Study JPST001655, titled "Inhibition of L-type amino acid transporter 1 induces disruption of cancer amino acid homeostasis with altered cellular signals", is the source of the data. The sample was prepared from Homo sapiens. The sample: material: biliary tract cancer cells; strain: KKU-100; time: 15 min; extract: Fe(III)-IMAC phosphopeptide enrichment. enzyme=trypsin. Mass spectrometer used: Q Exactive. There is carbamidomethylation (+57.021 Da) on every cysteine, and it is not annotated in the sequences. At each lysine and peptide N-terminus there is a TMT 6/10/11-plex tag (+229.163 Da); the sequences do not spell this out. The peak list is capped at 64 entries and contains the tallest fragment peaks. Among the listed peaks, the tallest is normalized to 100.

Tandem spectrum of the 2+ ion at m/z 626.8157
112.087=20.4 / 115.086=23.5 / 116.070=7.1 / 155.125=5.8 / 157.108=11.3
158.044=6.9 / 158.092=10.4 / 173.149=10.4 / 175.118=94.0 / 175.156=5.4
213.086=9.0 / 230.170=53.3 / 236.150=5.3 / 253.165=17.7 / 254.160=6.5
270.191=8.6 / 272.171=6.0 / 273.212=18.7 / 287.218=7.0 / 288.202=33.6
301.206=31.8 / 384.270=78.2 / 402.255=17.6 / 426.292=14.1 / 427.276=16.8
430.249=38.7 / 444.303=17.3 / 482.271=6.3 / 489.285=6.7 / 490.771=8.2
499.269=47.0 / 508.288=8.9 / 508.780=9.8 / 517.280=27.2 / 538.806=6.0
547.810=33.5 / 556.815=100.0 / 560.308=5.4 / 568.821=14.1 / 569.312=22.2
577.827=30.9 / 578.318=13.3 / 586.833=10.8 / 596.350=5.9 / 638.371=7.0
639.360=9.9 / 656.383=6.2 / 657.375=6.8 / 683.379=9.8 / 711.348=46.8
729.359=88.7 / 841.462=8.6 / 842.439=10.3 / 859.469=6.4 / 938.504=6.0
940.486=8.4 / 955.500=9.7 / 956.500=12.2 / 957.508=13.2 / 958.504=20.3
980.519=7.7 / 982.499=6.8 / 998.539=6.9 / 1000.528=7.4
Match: AES[Phospho]PDLRR (0.98)
PTMs: phosphorylation on S3; Chemical formula: C46[13C]4H87N15[15N]O19P; Share of listed intensity explained: 41%; Measured neutral mass: 1251.617 Da; Order taken from the database: P4-D5, L6-R7
Ions assigned:
mz,ion
112.09,imm. R-NH3
157.11,y1-H2O
158.09,y1-NH3
175.12,y1
230.17,tag ion
273.21,a1
301.21,b1
402.26,a2
426.29,y3-H2O
427.28,y3-NH3
430.25,b2
444.30,y3
482.27,int(PDLR)
490.77,b7-H3PO4++
499.27,b3-H3PO4
577.83,prec-H3PO4++
638.37,y5-H2O
639.36,y5-NH3
656.38,y5
711.35,b5-H3PO4